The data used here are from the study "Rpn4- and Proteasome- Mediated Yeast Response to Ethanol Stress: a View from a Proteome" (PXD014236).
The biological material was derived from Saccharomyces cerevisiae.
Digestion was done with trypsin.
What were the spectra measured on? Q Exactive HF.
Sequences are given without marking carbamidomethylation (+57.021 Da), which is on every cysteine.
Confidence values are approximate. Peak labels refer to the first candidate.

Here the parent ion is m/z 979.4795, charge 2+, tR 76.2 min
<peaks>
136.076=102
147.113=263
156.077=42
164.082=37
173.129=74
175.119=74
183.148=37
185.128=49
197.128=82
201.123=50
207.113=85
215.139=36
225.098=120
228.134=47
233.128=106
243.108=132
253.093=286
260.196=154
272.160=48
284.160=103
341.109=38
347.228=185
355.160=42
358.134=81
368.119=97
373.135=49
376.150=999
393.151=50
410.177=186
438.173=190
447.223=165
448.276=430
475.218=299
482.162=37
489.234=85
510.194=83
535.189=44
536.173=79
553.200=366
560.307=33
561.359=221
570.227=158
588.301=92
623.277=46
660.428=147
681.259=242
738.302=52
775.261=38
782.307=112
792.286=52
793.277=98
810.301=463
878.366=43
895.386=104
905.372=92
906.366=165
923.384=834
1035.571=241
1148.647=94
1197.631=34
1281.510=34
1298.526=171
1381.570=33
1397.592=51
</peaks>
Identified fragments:
147.11: y1 +K
260.20: y2 +L
347.23: y3 +S
448.28: y4 +T
561.36: y5 +I
660.43: y6 +V
1035.57: y9 +PYD
1148.65: y10 +L
438.17: b4
553.20: b5 +D
681.26: b6 +Q
810.30: b7 +E
923.38: b8 +L
1298.53: b11 +PYD
1397.59: b12 +V
535.19: b5-H2O
536.17: b5-NH3
792.29: b7-H2O
793.28: b7-NH3
905.37: b8-H2O
906.37: b8-NH3
1281.51: b11-NH3
410.18: a4
782.31: a7
895.39: a8
173.13: internal SL-CO
197.13: internal IT-H2O
201.12: internal SL
215.14: internal IT
225.10: internal DH-CO
253.09: internal DH
368.12: internal DHD
373.14: internal DQE
376.15: internal PYD
475.22: internal PYDV
482.16: internal NDHD
489.23: internal LPYD
510.19: internal HDQE
588.30: internal PYDVI
136.08: imm. Y
Match: ANDHDQELPYDVITSLK
Estimated probability: 99%
Next best: none close
Calculated mass: 1956.9429 Da; Precursor mass error: +0.8 ppm; Intensity explained: 83%; Bond coverage: 11 of 16; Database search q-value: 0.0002; Source protein: Coatomer subunit delta (RET2, P43621); Location: 523-539; Species: Saccharomyces cerevisiae; Observed mass: 1956.944 Da; Order not fixed by the main ion series: A1-H4, P9-D11